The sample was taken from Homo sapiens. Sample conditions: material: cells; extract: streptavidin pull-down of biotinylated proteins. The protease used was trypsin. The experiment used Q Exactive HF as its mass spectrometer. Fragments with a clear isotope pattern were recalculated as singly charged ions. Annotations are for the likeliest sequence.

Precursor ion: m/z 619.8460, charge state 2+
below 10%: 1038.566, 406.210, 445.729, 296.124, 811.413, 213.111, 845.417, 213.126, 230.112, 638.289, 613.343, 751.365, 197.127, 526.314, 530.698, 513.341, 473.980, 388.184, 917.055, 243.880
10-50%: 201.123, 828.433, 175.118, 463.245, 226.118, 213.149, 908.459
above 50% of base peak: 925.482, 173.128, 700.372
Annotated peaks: 173.13: a2, 175.12: y1, 201.12: b2, 226.12: int. PQ, 406.21: y7-NH3^2, 463.25: y8^2, 526.31: y4, 613.34: y5, 638.29: int. PQSSTH, 700.37: y6, 828.43: y7, 908.46: y8-NH3, 925.48: y8, 1038.57: y9
Assignment: SILPQSSTHIR [near certain]
Elemental formula: C53H91N17O17 | Calculated monoisotopic mass: 1237.6779 Da | Mass error: -0.4 ppm | Matched intensity: 80% | Protein: Mediator of RNA polymerase II transcription subunit 14 (MED14, O60244) | Protein's organism: Homo sapiens | Measured neutral mass: 1237.677 Da